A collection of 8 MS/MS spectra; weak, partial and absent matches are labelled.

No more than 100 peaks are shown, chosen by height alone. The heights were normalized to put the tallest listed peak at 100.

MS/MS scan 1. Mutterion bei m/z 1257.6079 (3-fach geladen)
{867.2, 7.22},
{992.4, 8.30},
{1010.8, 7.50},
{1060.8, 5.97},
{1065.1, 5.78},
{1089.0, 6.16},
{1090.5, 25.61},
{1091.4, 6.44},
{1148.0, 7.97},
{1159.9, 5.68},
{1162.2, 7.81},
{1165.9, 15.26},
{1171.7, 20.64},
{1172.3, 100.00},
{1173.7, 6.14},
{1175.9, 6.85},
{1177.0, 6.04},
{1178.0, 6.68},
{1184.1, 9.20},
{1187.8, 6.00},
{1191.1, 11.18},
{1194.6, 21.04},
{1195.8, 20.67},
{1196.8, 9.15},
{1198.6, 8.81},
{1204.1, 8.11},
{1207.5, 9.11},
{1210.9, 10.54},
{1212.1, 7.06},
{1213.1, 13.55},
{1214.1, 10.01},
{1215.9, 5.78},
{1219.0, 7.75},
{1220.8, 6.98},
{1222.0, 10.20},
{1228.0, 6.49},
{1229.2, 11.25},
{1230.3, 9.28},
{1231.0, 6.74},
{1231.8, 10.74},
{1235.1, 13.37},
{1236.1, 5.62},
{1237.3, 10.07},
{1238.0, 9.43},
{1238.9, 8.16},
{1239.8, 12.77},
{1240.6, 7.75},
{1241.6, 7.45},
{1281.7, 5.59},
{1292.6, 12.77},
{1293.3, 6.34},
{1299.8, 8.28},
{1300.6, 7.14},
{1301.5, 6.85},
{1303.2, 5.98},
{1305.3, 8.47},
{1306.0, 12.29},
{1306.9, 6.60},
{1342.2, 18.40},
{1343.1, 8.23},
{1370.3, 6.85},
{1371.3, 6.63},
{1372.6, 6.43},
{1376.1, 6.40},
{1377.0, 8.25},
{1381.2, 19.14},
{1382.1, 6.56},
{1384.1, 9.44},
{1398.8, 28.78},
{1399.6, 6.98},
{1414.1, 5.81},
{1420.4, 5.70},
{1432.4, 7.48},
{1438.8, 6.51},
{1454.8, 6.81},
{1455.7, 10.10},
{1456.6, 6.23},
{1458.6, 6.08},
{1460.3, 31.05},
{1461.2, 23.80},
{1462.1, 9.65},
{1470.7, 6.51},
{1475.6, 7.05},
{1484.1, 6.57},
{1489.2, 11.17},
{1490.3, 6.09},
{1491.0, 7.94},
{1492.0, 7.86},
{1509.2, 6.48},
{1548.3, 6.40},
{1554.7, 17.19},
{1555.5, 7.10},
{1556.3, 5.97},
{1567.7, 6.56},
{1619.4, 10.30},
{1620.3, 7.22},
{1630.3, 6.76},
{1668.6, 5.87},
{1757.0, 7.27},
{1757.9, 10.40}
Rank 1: DAAPGTYDAIIVDSSDPVGPAQQ[Deamidated]LFEKPFFESMVK
Confidence: 45%
Other contenders: DAAPGTYDAIIVDSSDPVGPAQ[Deamidated]QLFEKPFFESMVK, 35%
The doubt is over which residue is modified.
Explained peaks for the first candidate:
m/z 992.4: y17++
m/z 1090.5: y19++
m/z 1172.3: y32+++
m/z 1235.1: y22++
m/z 1292.6: y23++
m/z 1342.2: y24++
m/z 1398.8: y25++
m/z 1455.7: y26++
m/z 1458.6: b15-H2O
m/z 1548.3: y28++

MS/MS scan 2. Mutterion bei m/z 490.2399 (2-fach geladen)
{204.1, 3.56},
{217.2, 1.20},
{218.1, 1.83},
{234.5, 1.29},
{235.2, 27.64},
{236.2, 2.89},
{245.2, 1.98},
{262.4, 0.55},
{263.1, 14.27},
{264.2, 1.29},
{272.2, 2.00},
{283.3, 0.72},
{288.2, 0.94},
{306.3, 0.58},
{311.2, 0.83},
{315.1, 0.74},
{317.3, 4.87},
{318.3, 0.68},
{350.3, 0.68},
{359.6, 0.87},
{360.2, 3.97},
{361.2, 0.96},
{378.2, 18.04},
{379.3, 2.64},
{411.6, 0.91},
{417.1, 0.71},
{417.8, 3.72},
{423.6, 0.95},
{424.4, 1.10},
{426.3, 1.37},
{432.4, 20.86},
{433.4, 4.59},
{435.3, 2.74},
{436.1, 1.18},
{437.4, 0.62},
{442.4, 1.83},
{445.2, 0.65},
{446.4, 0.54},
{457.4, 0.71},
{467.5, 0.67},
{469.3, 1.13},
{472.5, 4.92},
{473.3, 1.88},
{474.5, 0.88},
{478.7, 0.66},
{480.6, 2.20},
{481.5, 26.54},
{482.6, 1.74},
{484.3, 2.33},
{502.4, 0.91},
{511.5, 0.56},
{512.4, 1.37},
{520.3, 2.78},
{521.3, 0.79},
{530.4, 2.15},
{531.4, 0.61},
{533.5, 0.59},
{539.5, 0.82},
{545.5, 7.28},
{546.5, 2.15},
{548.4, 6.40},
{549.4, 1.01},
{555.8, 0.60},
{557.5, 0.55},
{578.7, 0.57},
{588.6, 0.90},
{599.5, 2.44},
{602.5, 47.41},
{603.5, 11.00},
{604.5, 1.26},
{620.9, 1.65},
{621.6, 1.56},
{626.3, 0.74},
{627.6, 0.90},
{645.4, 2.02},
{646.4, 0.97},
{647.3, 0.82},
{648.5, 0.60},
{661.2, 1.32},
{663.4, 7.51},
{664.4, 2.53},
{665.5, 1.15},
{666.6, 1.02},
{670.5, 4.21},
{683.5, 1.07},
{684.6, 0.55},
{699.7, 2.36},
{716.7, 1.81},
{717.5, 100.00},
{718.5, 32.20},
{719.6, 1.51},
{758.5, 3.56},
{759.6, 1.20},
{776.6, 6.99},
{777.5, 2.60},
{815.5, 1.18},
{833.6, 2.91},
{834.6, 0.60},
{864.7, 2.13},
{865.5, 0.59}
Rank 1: N[Deamidated]FDGLDLGK
Confidence: 98%
Explained peaks:
m/z 204.1: y2
m/z 235.2: a2
m/z 263.1: b2
m/z 317.3: y3
m/z 360.2: b3-H2O
m/z 361.2: b3-H2O M+1
m/z 378.2: b3
m/z 379.3: b3 M+1
m/z 432.4: y4
m/z 433.4: y4 M+1
m/z 435.3: b4
m/z 481.5: parent-H2O++
m/z 530.4: b5-H2O
m/z 531.4: b5-H2O M+1
m/z 545.5: y5
m/z 546.5: y5 M+1
m/z 548.4: b5
m/z 549.4: b5 M+1
m/z 602.5: y6
m/z 603.5: y6 M+1
m/z 645.4: b6-H2O
m/z 663.4: b6
m/z 664.4: b6 M+1
m/z 717.5: y7
m/z 718.5: y7 M+1
m/z 758.5: b7-H2O
m/z 759.6: b7-H2O M+1
m/z 776.6: b7
m/z 777.5: b7 M+1
m/z 833.6: b8
m/z 834.6: b8 M+1
m/z 864.7: y8

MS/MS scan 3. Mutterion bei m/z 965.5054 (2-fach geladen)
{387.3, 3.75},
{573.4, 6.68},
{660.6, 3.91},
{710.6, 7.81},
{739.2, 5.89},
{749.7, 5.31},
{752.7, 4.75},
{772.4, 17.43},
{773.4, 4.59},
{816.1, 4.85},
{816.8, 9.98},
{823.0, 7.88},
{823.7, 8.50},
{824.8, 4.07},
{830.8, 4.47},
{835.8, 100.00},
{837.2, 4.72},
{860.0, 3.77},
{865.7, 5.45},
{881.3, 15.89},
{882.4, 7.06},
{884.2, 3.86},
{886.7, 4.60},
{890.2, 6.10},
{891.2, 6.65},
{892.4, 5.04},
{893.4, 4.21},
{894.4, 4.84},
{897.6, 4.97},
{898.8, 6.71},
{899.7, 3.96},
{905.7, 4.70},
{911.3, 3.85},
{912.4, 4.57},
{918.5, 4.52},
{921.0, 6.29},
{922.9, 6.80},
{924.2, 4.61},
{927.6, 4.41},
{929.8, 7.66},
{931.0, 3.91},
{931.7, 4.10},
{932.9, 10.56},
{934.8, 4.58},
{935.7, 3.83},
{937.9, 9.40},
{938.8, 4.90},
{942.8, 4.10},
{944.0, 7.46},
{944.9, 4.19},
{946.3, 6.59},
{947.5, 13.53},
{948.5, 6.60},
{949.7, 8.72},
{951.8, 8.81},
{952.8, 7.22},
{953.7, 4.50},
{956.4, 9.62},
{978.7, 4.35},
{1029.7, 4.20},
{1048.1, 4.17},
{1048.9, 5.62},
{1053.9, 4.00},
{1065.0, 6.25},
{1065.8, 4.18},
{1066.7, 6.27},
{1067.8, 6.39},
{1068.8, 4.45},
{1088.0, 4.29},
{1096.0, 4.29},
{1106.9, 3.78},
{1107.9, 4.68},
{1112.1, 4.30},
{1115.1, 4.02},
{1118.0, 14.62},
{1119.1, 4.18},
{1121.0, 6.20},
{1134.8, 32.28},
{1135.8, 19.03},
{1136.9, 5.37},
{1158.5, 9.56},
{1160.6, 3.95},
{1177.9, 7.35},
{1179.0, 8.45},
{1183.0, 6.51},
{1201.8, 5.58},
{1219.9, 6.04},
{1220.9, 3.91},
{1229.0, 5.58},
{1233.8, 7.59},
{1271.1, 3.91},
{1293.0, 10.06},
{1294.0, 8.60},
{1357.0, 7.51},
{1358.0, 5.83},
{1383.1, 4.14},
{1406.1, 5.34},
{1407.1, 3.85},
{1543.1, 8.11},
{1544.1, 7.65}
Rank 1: LGTDHIDLLQIHWPDR selected as M+1
Confidence: 99%
Explained peaks:
m/z 573.4: y4
m/z 710.6: y5
m/z 752.7: b7
m/z 772.4: y12++ or b13++
m/z 823.7: y6
m/z 824.8: y6 M+1
m/z 865.7: b8
m/z 951.8: y7
m/z 956.4: parent-H2O++
m/z 978.7: b9
m/z 1106.9: b10
m/z 1177.9: y9
m/z 1201.8: b11-H2O
m/z 1219.9: b11
m/z 1220.9: b11 M+1
m/z 1293.0: y10
m/z 1294.0: y10 M+1
m/z 1357.0: b12
m/z 1358.0: b12 M+1
m/z 1406.1: y11
m/z 1407.1: y11 M+1
m/z 1543.1: y12 or b13

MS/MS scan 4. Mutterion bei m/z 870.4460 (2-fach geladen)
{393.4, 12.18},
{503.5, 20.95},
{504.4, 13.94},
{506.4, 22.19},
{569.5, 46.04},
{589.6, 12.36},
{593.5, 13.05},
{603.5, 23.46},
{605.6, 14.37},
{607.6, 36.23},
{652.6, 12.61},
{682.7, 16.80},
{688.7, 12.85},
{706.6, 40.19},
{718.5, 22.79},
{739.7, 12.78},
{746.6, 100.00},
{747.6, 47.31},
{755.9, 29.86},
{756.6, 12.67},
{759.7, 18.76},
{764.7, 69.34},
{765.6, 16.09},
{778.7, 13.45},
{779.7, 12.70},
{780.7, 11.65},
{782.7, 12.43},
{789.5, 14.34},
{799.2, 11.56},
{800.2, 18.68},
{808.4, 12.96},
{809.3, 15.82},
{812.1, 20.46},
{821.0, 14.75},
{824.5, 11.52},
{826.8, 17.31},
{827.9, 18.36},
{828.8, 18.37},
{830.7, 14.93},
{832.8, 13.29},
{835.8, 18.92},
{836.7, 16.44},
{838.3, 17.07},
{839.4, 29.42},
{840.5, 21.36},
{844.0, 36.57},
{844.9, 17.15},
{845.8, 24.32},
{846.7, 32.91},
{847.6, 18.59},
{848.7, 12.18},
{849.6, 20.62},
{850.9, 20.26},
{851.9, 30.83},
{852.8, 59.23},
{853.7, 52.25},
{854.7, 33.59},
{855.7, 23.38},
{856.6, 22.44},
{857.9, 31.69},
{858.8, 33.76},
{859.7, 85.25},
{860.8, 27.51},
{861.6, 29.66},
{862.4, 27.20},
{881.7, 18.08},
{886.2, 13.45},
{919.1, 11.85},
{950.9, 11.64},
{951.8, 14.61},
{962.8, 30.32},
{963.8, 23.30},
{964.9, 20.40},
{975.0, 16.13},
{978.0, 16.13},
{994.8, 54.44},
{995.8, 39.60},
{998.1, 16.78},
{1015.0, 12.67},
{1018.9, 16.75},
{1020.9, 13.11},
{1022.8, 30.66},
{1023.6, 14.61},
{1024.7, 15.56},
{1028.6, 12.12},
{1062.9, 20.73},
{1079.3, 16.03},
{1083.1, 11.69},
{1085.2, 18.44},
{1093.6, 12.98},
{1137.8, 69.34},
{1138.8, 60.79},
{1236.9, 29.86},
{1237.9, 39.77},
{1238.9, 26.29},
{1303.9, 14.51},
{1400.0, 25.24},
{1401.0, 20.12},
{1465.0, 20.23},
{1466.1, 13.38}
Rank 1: LVQYVDYINQ[Deamidated]NIEK
Confidence: 60%
Other contenders: LVQYVDYIN[Deamidated]QNIEK, 30%; LVQYVDYINQN[Deamidated]IEK, 10%
The doubt is over which residue is modified.
Explained peaks for the first candidate:
m/z 503.5: y4
m/z 569.5: y9++
m/z 603.5: b5
m/z 718.5: b6
m/z 746.6: y6
m/z 747.6: y6 M+1
m/z 764.7: y12++
m/z 859.7: y7
m/z 860.8: y7 M+1
m/z 861.6: parent-H2O++
m/z 881.7: b7
m/z 994.8: b8
m/z 995.8: b8 M+1
m/z 1022.8: y8
m/z 1023.6: y8 M+1
m/z 1137.8: y9
m/z 1138.8: y9 M+1
m/z 1236.9: y10
m/z 1237.9: b10
m/z 1238.9: b10 M+1
m/z 1400.0: y11
m/z 1401.0: y11 M+1
m/z 1465.0: b12
m/z 1466.1: b12 M+1

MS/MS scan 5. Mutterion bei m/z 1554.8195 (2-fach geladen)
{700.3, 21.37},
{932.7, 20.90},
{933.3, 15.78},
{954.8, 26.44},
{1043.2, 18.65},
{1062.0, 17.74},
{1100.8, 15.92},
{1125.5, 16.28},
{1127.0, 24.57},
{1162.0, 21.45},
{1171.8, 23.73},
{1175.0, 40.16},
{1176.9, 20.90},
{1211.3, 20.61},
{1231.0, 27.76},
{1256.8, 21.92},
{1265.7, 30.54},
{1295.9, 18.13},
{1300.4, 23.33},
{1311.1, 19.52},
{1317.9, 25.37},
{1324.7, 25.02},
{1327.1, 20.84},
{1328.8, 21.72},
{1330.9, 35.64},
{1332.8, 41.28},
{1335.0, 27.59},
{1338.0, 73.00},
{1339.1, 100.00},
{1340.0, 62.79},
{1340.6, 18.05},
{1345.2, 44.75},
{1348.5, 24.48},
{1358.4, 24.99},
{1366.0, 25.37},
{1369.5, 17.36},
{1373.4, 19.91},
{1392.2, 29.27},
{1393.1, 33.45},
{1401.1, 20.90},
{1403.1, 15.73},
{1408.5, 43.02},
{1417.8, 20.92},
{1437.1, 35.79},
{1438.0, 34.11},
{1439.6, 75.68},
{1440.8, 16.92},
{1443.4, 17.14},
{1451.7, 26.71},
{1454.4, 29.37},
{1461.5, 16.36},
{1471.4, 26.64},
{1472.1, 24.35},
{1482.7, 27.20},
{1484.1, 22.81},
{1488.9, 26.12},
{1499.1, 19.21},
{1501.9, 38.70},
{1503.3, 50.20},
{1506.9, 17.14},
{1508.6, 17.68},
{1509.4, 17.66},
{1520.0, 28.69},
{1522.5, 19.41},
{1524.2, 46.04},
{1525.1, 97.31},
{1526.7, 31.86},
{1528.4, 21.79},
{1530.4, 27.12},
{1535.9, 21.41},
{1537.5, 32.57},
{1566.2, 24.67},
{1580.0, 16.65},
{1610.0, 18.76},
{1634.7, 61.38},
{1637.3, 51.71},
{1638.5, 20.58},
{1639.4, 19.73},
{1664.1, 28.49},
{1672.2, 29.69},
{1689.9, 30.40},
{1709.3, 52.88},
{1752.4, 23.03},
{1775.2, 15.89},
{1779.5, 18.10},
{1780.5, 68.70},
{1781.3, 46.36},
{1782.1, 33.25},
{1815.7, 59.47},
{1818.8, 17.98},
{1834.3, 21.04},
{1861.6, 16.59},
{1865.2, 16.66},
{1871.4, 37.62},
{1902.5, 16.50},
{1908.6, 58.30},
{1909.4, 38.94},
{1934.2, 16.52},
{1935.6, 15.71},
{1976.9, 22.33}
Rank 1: TLESSAVVAGGGAVEAALSVYLENLATTLGSR selected as M+2
Confidence: 60%
Explained peaks:
m/z 932.7: y9
m/z 954.8: b11-H2O or y18++
m/z 1062.0: y10
m/z 1100.8: b13
m/z 1125.5: y23++
m/z 1175.0: y11
m/z 1311.1: b15-H2O
m/z 1328.8: b15
m/z 1338.0: y12
m/z 1339.1: y28++
m/z 1437.1: y13
m/z 1438.0: y13 M+1
m/z 1524.2: y14
m/z 1566.2: b18-H2O
m/z 1637.3: y15
m/z 1638.5: y15 M+1
m/z 1752.4: b20-H2O
m/z 1779.5: y17

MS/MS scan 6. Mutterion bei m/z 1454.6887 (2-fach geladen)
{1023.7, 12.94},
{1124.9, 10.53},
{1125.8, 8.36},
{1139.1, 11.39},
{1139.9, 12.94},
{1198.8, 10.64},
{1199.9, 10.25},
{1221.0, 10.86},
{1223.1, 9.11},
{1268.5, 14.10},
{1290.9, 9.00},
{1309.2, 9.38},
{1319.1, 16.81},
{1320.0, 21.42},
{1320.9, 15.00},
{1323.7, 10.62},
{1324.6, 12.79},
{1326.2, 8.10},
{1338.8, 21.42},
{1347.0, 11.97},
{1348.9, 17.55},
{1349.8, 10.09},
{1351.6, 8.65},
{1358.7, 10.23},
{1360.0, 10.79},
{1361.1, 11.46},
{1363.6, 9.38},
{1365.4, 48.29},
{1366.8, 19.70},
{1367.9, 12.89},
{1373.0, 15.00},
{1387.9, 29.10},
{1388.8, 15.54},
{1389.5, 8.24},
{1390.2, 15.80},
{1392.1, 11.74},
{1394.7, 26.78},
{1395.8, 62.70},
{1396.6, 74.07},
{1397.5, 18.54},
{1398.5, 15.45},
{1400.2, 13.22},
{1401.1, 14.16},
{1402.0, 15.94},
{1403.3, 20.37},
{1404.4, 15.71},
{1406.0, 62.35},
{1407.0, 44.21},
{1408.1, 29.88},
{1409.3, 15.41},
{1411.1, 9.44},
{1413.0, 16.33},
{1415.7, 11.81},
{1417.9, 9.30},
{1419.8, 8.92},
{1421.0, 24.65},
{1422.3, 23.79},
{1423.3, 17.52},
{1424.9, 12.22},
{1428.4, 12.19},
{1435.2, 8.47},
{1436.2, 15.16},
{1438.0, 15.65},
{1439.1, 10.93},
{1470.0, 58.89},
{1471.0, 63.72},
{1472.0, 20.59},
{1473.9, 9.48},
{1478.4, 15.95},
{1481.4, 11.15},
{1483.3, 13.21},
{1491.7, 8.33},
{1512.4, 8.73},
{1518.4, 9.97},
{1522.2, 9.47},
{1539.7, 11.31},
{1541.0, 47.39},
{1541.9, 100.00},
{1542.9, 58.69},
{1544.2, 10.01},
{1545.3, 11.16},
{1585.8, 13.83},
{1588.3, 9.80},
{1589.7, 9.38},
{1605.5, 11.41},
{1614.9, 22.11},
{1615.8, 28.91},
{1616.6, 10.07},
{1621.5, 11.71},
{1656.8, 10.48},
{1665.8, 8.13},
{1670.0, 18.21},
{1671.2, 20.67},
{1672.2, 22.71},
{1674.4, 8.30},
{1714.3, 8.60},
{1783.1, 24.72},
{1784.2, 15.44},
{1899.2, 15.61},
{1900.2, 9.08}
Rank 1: WVLVNSFYDLEAPSFDFM[Oxidation]ASELGPR selected as M+2
Confidence: 35%
Explained peaks:
m/z 1023.7: y9
m/z 1124.9: b9
m/z 1125.8: b9 M+1
m/z 1348.9: b11-H2O
m/z 1366.8: b11
m/z 1367.9: b11 M+1
m/z 1373.0: y12
m/z 1438.0: b12
m/z 1439.1: b12 M+1
m/z 1470.0: y13
m/z 1471.0: y13 M+1
m/z 1541.0: y14
m/z 1670.0: y15
m/z 1671.2: y15 M+1
m/z 1783.1: y16
m/z 1784.2: y16 M+1

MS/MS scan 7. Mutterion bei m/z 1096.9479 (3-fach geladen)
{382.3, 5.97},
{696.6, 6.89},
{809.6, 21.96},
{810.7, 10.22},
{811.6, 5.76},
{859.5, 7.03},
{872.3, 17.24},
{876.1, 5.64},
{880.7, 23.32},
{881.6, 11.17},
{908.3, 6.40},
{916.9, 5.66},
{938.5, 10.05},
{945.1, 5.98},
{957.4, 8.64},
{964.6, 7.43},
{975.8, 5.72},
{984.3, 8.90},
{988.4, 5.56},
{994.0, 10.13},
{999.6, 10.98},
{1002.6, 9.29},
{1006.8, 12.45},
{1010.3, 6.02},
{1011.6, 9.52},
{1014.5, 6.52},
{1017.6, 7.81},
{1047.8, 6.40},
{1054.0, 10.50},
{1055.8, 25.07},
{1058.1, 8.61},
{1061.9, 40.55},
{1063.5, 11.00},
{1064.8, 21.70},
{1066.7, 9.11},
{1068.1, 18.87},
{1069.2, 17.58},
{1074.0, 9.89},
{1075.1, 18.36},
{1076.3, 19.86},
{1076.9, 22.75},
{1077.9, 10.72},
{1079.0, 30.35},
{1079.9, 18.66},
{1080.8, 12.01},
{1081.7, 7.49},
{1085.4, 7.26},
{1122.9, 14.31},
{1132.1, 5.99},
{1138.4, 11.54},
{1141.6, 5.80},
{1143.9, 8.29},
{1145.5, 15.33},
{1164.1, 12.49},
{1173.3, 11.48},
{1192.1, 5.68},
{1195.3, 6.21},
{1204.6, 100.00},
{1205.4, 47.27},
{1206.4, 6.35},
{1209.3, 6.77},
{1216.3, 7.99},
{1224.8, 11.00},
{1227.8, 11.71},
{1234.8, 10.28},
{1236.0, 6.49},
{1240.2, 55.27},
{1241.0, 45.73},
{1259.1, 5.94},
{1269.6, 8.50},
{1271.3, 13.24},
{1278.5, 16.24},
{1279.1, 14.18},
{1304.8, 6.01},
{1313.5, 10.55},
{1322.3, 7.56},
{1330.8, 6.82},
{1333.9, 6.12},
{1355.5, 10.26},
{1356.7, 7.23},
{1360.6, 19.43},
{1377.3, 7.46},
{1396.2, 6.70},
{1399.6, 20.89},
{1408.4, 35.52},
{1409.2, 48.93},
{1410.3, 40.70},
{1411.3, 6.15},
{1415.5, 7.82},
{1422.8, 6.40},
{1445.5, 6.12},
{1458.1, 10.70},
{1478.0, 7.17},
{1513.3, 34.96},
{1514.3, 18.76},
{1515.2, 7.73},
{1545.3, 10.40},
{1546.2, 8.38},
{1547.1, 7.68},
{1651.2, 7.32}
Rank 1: M[Oxidation]DAHLGLVTNAISAVQAILKAREEIQAAPIK selected as M+1
Confidence: 35%
Explained peaks:
m/z 1068.1: b21++
m/z 1075.1: y20++
m/z 1145.5: b22++
m/z 1209.3: y23-H2O++
m/z 1409.2: y27++
m/z 1478.0: y28++
m/z 1513.3: y29++

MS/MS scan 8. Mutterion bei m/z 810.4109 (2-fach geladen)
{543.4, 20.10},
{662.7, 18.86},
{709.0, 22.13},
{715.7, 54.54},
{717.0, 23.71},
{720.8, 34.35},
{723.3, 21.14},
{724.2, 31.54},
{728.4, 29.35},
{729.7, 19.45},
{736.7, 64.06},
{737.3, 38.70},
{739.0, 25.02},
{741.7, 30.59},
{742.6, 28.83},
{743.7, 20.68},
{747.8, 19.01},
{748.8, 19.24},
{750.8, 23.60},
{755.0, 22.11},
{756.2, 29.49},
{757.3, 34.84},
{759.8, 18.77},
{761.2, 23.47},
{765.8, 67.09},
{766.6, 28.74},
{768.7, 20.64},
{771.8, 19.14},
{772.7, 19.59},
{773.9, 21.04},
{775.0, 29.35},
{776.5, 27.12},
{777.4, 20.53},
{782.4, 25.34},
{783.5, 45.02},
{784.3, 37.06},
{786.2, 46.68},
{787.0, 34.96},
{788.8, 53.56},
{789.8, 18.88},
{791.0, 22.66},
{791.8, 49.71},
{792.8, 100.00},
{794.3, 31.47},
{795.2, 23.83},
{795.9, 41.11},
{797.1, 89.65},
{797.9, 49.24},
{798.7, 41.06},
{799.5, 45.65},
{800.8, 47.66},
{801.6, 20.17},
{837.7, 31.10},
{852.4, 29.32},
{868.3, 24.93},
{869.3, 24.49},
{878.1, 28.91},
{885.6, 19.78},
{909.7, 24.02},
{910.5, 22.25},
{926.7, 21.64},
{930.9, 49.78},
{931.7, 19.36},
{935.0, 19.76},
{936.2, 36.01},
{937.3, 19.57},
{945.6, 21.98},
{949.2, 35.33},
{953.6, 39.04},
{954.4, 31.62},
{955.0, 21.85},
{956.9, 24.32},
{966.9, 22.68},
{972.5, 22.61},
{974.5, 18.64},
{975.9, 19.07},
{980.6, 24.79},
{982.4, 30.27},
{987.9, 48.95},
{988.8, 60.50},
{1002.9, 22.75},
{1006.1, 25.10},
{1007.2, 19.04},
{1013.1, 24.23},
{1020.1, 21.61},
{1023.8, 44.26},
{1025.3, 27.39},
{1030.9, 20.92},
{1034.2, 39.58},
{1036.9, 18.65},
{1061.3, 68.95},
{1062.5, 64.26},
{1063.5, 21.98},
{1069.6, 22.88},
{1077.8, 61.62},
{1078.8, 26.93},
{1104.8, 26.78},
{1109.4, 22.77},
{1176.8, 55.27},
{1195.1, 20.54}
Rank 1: unassigned

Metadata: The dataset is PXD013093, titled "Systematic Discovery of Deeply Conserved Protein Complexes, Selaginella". The origin of the sample is Selaginella moellendorffii. Digest: trypsin. Spectra from Orbitrap Fusion Lumos. Fragment m/z values are accurate only to about 0.5.